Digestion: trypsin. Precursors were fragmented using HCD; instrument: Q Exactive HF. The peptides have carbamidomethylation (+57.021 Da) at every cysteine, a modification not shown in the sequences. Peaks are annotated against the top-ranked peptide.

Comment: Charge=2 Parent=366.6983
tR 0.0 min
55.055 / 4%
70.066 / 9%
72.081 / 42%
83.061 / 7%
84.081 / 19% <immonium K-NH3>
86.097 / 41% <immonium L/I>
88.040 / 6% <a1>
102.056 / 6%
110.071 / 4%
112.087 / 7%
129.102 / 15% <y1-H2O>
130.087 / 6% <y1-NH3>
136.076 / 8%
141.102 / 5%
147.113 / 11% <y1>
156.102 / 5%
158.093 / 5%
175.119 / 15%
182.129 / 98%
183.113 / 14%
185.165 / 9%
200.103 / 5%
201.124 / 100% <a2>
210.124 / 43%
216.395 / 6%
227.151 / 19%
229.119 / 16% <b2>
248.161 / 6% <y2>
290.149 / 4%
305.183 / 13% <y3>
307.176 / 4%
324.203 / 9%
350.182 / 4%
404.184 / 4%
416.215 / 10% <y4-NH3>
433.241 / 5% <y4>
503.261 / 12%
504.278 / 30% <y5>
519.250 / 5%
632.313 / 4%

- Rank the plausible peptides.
  1. DLAQGTK: 85%
2. DIAQGTK: 15%
These differ only by I and L, which have the same mass.

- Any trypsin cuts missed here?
  None were missed.

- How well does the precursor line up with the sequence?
  m/z calculated: 366.6980. Resulting error: +0.9 ppm.